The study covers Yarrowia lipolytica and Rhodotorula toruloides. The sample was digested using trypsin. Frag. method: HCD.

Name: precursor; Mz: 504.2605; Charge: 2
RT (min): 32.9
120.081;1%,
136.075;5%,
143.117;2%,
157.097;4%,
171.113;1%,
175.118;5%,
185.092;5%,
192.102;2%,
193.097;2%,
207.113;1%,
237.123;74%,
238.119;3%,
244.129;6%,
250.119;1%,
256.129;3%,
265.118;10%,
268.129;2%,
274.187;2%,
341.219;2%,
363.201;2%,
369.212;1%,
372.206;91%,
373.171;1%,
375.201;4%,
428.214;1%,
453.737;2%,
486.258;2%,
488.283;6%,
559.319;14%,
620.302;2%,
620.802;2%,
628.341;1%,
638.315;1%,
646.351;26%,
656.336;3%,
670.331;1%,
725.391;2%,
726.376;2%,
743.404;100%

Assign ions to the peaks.
Imm-Y (136.075), internal PS-CO (157.097), y1 (175.118), internal PS (185.092), a2 (237.123), internal PSA-H2O (238.119), internal PSA (256.129), b2 (265.118), y7-H2O^2 (363.201), internal PSAL (369.212), y7^2 (372.206), y3 (375.201), y8^2 (453.737), y4 (488.283), y5 (559.319), y6-H2O (628.341), y6 (646.351), y7-H2O (725.391), y7-NH3 (726.376), y7 (743.404)

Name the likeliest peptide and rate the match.
TYPSALAER
Estimated confidence: high
Other possibilities: nothing close

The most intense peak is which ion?
The peak at m/z 743.404 is the ion y7, which here means the last 7 residues (PSALAER), charge 1+.

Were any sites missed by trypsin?
There are none.

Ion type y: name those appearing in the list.
y1, y3, y4, y5, y6, y7 and y8.